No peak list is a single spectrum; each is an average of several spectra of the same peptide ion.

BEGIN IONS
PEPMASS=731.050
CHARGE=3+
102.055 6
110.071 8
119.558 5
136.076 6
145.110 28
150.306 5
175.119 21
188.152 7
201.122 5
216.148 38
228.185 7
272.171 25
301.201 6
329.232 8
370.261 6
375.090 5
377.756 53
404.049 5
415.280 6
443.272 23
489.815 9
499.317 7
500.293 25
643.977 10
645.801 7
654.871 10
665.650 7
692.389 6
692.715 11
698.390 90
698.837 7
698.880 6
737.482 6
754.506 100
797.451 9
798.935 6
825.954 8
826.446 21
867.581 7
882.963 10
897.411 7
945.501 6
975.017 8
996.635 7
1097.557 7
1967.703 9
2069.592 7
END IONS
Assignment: [iTRAQ4plex]-AINGPTSAS[Phospho]GDEIPK[iTRAQ4plex]LPR
How sure: 80%
Could also be: [iTRAQ4plex]-AINGPTS[Phospho]ASGDEIPK[iTRAQ4plex]LPR [10%]
Protein: RNA-binding protein FXR1 (Fxr1, Q61584)
Peak annotations (first sequence):
y1	175.119
y2	272.171
y5	754.506
y5(2+)	377.756
y6	867.581
y7	996.635
b1	216.148
b2	329.232
b3	443.272
b4	500.293
b6	698.390
y5-17	737.482
y7-18(2+)	489.815
y11-98(2+)	654.871
y14-98(2+)	797.451
y15-98(2+)	825.954
y16-98(2+)	882.963
a1	188.152
a3	415.280
internal PK[iTRAQ4plex]	370.261
immonium E	102.055
whole tag	145.110

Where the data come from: Species of origin: Mus musculus. Tandem mass spectra were obtained by HCD.